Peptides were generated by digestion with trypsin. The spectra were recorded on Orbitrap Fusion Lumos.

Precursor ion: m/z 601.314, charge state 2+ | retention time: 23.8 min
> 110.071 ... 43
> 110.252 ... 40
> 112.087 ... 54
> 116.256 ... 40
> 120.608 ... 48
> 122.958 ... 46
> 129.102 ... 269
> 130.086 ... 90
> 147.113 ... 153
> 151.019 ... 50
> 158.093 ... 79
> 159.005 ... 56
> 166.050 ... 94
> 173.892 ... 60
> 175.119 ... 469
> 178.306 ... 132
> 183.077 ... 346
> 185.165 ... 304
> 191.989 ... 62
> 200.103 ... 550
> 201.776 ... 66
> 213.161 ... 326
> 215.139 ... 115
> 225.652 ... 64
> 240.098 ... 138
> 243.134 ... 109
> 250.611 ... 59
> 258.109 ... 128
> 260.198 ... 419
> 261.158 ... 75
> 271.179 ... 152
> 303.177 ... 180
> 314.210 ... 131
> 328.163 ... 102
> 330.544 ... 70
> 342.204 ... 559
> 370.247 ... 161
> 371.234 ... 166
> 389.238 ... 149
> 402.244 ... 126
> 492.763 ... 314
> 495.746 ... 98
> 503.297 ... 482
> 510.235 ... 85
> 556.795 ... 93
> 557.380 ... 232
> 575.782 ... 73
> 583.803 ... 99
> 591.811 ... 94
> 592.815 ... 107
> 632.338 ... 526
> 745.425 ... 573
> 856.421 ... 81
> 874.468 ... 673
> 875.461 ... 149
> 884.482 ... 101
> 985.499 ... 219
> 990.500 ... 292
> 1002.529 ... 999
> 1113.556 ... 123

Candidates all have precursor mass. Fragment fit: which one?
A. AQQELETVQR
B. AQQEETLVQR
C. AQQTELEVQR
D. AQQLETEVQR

A

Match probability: 99%
Peak annotations: imm. R-NH3 at 112.087 | y1-NH3 at 158.093 | y1 at 175.119 | b2-NH3 at 183.077 | b2 at 200.103 | int(EL-CO) at 215.139 | int(QE-H2O) at 240.098 | int(EL) at 243.134 | int(QE) at 258.109 | y2 at 303.177 | b3 at 328.163 | y3 at 402.244 | y8-H2O++ at 492.763 | y4 at 503.297 | y9-H2O++ at 556.795 | y5 at 632.338 | y6 at 745.425 | y7 at 874.468 | y8-NH3 at 985.499 | y8 at 1002.529 | y9-NH3 at 1113.556